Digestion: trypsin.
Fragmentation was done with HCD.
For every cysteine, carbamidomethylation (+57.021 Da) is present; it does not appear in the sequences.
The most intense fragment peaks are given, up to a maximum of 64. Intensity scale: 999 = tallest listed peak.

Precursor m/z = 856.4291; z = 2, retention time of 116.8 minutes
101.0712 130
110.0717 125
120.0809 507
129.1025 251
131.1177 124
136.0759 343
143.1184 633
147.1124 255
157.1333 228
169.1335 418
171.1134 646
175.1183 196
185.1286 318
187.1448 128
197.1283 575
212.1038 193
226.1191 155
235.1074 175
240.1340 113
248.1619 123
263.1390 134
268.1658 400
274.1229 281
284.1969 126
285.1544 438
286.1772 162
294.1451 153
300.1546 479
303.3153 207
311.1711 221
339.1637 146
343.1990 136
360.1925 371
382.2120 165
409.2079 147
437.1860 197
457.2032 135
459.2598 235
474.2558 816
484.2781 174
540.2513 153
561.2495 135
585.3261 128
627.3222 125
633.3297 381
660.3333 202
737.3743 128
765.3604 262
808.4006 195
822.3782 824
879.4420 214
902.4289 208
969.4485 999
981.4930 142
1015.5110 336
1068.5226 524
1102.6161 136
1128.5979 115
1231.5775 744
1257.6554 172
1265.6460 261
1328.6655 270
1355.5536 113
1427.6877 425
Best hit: AVNPVYVFGPQMFDK (prob. 99%)
Chemical formula: C81H118N18O21S | Precursor error: -0.2 ppm | Measured neutral mass: 1710.844 Da | Termini: one end was not made by the enzyme
Peaks accounted for:
101.0712: imm(Q)
120.0809: imm(F)
129.1025: y1-H2O
136.0759: imm(Y)
143.1184: a2
147.1124: y1
169.1335: internal PV-CO
171.1134: b2
197.1283: internal PV
212.1038: internal NP
226.1191: internal PQ
263.1390: internal VY
285.1544: b3
311.1711: internal VNP
360.1925: internal PVY
382.2120: b4
409.2079: y3
459.2598: internal PVYV
540.2513: y4
627.3222: b6-NH3
765.3604: y6
822.3782: y7
969.4485: y8
1068.5226: y9
1231.5775: y10
1427.6877: y12